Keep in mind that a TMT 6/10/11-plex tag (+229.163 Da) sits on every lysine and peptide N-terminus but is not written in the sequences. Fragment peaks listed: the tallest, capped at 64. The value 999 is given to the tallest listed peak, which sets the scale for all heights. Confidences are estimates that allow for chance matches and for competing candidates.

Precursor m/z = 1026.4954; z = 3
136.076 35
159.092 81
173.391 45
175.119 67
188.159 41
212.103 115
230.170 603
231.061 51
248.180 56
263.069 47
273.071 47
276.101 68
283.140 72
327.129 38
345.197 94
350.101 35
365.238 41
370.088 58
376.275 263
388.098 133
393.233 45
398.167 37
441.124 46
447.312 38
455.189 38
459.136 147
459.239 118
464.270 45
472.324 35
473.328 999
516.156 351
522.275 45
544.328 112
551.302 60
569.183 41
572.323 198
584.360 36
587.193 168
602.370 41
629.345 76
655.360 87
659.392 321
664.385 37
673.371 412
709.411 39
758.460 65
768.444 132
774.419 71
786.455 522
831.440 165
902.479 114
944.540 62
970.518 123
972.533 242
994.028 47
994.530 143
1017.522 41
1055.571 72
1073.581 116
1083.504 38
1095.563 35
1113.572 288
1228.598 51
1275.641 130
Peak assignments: immonium W (159.092), int. PN (212.103), cleaved tag (230.170), int. DM[Oxidation] (263.069), int. M[Oxidation]Q (276.101), int. PNA (283.140), int. DPN (327.129), b1 (345.197), int. SDM[Oxidation] (350.101), y1 (376.275), int. DPNA (398.167), int. PNAGD (455.189), b2 (459.239), y2 (473.328), a3 (544.328), b3 (572.323), y3-H2O (584.360), y3 (602.370), b4-H2O (655.360), y4 (659.392), b4 (673.371), a5 (758.460), b5-H2O (768.444), y5 (774.419), b5 (786.455), y6 (831.440), y7 (902.479), a6 (944.540), b6 (972.533), b7-H2O (1055.571), b7 (1073.581), y9-H2O (1095.563), y9 (1113.572), y10 (1228.598), b9 (1275.641)
Hits:
1. DNLTLWTSDM[Oxidation]QAEVDPNAGDGEPK, 0.99
Mods: oxidation on M10
Elemental formula: C125[13C]8H207N31[15N]2O48S
Calculated mass: 3076.4701 Da
Mass error: -1.9 ppm
Cleavages seen: 17 of 23
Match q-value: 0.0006
Source protein: Isoform B of 14-3-3 protein epsilon (14-3-3epsilon, P92177-2)
Organism: Drosophila melanogaster

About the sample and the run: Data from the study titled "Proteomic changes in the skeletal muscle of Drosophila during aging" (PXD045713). Species sampled: Drosophila melanogaster. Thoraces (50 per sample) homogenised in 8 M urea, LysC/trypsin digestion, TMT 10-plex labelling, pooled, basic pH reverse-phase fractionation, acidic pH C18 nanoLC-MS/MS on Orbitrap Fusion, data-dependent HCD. The sample: run type: fraction series; strain: w1118; material: thorax (skeletal muscle), male; mixed conditions: age 1 week and 8 weeks; fraction: 9. Proteins were proteolysed with trypsin. Fragmentation was carried out by HCD, with Orbitrap Fusion as the instrument.